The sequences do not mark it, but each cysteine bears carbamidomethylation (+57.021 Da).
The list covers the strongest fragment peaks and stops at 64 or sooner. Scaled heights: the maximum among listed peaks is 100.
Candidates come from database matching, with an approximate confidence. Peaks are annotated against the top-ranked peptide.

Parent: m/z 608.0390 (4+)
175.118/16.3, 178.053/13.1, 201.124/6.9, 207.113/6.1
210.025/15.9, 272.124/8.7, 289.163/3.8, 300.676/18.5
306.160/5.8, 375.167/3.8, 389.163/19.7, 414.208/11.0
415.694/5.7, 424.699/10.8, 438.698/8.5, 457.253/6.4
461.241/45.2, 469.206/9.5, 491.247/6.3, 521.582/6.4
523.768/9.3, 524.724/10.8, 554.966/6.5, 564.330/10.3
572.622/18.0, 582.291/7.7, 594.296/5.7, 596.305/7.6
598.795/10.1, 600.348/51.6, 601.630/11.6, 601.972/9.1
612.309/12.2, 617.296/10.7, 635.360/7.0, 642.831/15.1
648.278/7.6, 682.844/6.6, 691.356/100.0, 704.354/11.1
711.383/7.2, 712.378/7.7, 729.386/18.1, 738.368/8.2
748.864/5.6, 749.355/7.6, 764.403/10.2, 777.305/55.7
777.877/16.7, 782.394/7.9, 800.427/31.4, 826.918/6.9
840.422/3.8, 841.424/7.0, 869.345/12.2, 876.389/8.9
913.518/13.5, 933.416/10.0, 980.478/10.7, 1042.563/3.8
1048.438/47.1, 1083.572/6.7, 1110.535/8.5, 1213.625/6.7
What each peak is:
  175.12 y(1) +R
  600.35 y(5)
  300.68 y(5)(2+)
  729.39 y(6) +E
  800.43 y(7) +A
  913.52 y(8) +L
  457.25 y(8)(2+)
  1042.56 y(9) +E
  1213.63 y(11) +GN
  642.83 y(12)(2+) +A
  691.36 y(13)(2+) +P
  461.24 y(13)(3+)
  748.86 y(14)(2+) +D
  826.92 y(16)(2+) +VG
  648.28 b(5)
  389.16 b(6)(2+) +E
  876.39 b(7) +V
  438.70 b(7)(2+)
  933.42 b(8) +G
  1048.44 b(9) +D
  524.72 b(9)(2+)
  711.38 y(6)-H2O
  598.80 y(11)-NH3(2+)
  682.84 y(13)-NH3(2+)
  272.12 int VGD
  469.21 int PAGNE
  582.29 int PAGNEL
Best hit: TCRETEVGDPAGNELAEPEAKR (99%)
Modified residues: only the fixed ones
Formula: C98H161N31O39S
Explained intensity: 57%
Bond coverage: 13 of 21
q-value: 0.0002
Species: Homo sapiens
Order not fixed by the main ion series: T1-T5, G12-N13, P18-K21

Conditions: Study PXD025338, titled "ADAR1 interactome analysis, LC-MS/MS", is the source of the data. The material is from Homo sapiens. Conditions of this sample: strain: HEK-293T; material: cells. Proteolytic enzyme: trypsin. These are HCD spectra acquired on Q Exactive.